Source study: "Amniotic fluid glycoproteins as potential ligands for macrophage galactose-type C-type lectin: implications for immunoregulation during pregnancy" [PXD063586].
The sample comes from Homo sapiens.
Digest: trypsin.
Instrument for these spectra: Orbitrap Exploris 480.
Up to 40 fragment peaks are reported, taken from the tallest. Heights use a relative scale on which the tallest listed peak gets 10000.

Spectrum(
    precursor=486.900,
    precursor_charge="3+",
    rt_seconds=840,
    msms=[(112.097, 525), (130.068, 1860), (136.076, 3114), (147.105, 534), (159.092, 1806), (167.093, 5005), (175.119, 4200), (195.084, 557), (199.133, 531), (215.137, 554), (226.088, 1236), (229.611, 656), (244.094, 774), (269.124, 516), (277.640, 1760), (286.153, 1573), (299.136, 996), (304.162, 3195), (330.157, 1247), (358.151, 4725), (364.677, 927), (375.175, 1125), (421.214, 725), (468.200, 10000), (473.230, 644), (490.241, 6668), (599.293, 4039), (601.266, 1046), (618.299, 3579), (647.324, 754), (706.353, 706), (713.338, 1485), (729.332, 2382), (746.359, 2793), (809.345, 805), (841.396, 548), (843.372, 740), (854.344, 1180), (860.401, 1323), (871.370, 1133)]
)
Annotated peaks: 136.076 immonium Y | 159.092 immonium W | 167.093 a1 | 175.119 y1 | 286.153 y2-H2O | 304.162 y2 | 330.157 a2 | 358.151 b2 | 364.677 y5-H2O²⁺ | 468.200 b3-H2O | 490.241 y3 | 599.293 b4 | 618.299 y4 | 713.338 b5 | 729.332 y5-NH3 | 746.359 y5 | 841.396 b6 | 843.372 y6-NH3 | 860.401 y6
Proposed sequence: H[Carbamidomethyl]YQINQQWER
Confidence: weak
Other possibilities: [Carbamidomethyl]-HYQINQQWER - very weak
Precursor neutral mass: 1457.678 Da